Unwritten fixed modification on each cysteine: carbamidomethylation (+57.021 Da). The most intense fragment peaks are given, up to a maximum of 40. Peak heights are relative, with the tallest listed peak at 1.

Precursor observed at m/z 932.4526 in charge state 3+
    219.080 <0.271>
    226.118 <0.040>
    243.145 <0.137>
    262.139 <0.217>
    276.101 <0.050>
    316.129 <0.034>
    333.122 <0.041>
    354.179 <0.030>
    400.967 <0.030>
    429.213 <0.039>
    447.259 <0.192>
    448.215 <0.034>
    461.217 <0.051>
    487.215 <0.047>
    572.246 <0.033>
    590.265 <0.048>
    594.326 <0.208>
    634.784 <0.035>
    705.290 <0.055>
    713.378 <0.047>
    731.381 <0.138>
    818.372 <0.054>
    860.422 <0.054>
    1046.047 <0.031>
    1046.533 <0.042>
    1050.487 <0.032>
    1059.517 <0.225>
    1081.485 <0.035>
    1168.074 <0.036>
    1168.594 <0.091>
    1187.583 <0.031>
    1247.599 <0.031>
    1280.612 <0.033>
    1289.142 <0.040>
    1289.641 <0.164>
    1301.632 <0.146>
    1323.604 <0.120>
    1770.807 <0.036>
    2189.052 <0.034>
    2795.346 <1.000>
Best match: SMGGKEDLIWELLNQAQEHFGKDK + a sodium ion in place of a proton (+21.982 Da) (site open)
Estimated probability: 90%
Fragment ions:
2795.346: precursor
219.080: b2
1059.517: y9
262.139: y2
594.326: y5
447.259: y4
1301.632: y11
731.381: y6
243.145: internal GGK
705.290: b7
818.372: b8
860.422: y7
461.217: b5
276.101: b3
590.265: b6
713.378: y6-H2O
333.122: b4
1289.142: y22^2
1168.074: y19^2
634.784: b11^2
2189.052: y18-NH3
1280.612: y22-NH3^2
572.246: b6-H2O
1187.583: y10
1046.047: y17^2

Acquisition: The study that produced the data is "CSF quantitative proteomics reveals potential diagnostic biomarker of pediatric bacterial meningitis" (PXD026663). The sample under study is from Homo sapiens. CSF 50 ul, RapigestSF denaturation, DTT reduction, IAM alkylation, overnight trypsin digestion, desalting; nanoLC (EASY-nLC 1000) Q Exactive Plus, 120 min gradient, DDA HCD. Protease: trypsin. The peak lists were processed by MaxQuant, which moves fragments of known charge to their 1+ m/z.